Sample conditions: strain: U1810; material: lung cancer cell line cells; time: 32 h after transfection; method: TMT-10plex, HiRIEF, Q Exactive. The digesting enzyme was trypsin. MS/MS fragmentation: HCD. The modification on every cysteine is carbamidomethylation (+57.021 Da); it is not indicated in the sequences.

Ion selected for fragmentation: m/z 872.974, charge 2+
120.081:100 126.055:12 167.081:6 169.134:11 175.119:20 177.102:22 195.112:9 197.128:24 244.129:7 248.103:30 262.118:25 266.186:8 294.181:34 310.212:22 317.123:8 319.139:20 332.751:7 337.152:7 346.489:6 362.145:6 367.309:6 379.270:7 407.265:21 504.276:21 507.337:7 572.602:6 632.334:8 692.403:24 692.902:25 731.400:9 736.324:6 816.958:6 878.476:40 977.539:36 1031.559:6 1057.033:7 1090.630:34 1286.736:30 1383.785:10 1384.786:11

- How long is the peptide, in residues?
  15 residues in total.

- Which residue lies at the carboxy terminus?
  Arginine (R)

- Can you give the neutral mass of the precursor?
  Result 1743.933 Da; calc: (m/z − 1.00728) × 2.

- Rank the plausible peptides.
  {"(carb)-GFNPPVLVFVQSIER": "firm"}

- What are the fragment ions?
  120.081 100 immonium F
126.055 12 n/a
167.081 6 n/a
169.134 11 int PV-CO
175.119 20 y1+
177.102 22 n/a
195.112 9 int PP
197.128 24 int PV
244.129 7 n/a
248.103 30 b2+
262.118 25 int FN
266.186 8 n/a
294.181 34 int PPV
310.212 22 int PVL
317.123 8 n/a
319.139 20 n/a
332.751 7 n/a
337.152 7 n/a
346.489 6 n/a
362.145 6 b3+
367.309 6 n/a
379.270 7 n/a
407.265 21 int PPVL
504.276 21 y4+
507.337 7 n/a
572.602 6 n/a
632.334 8 y5+
692.403 24 y12++
692.902 25 y12++ isotope
731.400 9 y6+
736.324 6 n/a
816.958 6 n/a
878.476 40 y7+
977.539 36 y8+
1031.559 6 n/a
1057.033 7 n/a
1090.630 34 y9+
1286.736 30 y11+
1383.785 10 y12+
1384.786 11 y12+ isotope

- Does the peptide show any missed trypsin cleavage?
  Missed sites: 0.

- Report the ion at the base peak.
  At m/z 120.081: immonium F, corresponding to the immonium ion of phenylalanine.

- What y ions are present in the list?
  y1, y4, y5, y6, y7, y8, y9, y11 and y12.

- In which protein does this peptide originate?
  Probable ATP-dependent RNA helicase DDX52 (DDX52, Q9Y2R4), residues 410 to 424.